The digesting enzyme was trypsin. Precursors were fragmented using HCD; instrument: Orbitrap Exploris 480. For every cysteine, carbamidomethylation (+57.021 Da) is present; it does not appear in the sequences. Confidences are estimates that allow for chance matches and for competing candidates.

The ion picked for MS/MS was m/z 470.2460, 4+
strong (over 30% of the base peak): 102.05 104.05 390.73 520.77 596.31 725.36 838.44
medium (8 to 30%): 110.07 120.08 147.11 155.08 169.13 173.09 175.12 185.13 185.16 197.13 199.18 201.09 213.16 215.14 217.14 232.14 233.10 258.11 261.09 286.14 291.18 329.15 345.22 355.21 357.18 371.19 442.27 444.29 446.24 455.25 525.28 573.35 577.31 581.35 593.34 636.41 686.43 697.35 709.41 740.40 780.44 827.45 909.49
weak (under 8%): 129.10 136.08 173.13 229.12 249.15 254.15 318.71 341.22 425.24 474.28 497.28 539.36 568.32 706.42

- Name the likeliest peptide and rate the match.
    DGRPVAELMEAGAHVIGR (secure, 99%)

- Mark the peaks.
  y1 175.12; y2 232.14; y3 345.22; y4 444.29; y5 581.35; y5^2 291.18; y7 709.41; y7^2 355.21; y8 780.44; y8^2 390.73; y9 909.49; y9^2 455.25; y10^2 520.77; y11^2 577.31; b3 329.15; b5 525.28; b6 596.31; b7 725.36; b8 838.44; y9-H2O^2 446.24; a5 497.28; a6 568.32; internal PV-CO 169.13; internal AE-CO 173.09; internal VI-CO 185.16; internal PV 197.13; internal AE 201.09; internal VI 213.16; internal ME-CO 233.10; internal EAG 258.11; internal ME 261.09; E immonium 102.05; M immonium 104.05; H immonium 110.07

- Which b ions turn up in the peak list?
  b3, b5, b6, b7 and b8.

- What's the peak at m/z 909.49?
  What appears at m/z 909.49 is y9, namely the last 9 residues (EAGAHVIGR), charge 1+.

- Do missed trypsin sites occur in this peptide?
  Count: 0.

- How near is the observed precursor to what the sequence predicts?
  Calc. m/z 470.2467, error -1.5 ppm.